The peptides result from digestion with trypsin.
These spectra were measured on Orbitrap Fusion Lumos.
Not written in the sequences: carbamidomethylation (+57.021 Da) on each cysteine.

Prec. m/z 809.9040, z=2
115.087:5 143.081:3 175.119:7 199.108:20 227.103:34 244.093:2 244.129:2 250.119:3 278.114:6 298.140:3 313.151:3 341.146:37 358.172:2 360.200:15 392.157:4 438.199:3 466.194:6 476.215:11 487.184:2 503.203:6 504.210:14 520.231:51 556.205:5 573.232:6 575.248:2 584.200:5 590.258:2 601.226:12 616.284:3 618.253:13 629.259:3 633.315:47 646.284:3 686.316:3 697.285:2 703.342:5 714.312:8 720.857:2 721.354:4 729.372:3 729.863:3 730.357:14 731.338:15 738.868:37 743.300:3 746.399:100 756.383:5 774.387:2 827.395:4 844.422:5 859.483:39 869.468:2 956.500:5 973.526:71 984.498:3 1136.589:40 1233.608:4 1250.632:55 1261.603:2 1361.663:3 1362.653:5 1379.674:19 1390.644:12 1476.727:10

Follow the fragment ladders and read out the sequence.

Precursor m/z = 809.9040, charge = 2+, neutral mass = 1617.793 Da.

y ladder, starting at 19.018 for water plus a proton, read from the C-terminus:
y1 175.119: +156.101 = R
y3 360.200: +185.081 = possibly A + N, or G + Q (order not shown)
y4 520.231: +160.031 = C(+57.02)
y5 633.315: +113.084 = L/I
y6 746.399: +113.084 = L/I
y7 859.483: +113.084 = L/I
y8 973.526: +114.043 = N
y9 1136.589: +163.063 = Y
y10 1250.632: +114.043 = N
y11 1379.674: +129.042 = E
y12 1476.727: +97.053 = P
From the last y ion to the intact peptide (MH+): 142.07 = perhaps A + A

b series, reading in from the N-terminus, initial value a proton (1.007):
b2 143.081: +142.074 = perhaps A + A
b 646.284: +503.203 = a stretch that the mass alone does not identify

Combined: <gap 142.074>PENYNLLLC<gap 185.081>R. These steps give only the mass of each gap. I and L are not distinguished.

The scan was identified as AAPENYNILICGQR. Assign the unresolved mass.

142.074 Da is AA, whose residues add up to 142.074.
185.081 Da is GQ, whose residues add up to 185.080.
The whole peptide comes to 1617.793 Da, against 1617.793 measured.

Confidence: 0.99
Assignments:
- 115.087: a2
- 143.081: b2
- 175.119: y1
- 199.108: internal-PE-CO
- 227.103: internal-PE
- 244.093: internal-EN
- 250.119: internal-NY-CO
- 278.114: internal-NY
- 298.140: internal-APE
- 341.146: internal-PEN
- 360.200: y3
- 392.157: internal-NYN
- 466.194: b5-NH3
- 503.203: y4-NH3
- 504.210: internal-PENY
- 520.231: y4
- 616.284: y5-NH3
- 618.253: internal-PENYN
- 629.259: b6-NH3
- 633.315: y5
- 646.284: b6
- 729.372: y6-NH3
- 729.863: y12-H2O 2+
- 730.357: y12-NH3 2+
- 731.338: internal-PENYNI
- 738.868: y12 2+
- 743.300: b7-NH3
- 746.399: y6
- 774.387: y13 2+
- 859.483: y7
- 956.500: y8-NH3
- 973.526: y8
- 1136.589: y9
- 1233.608: y10-NH3
- 1250.632: y10
- 1361.663: y11-H2O
- 1362.653: y11-NH3
- 1379.674: y11
- 1476.727: y12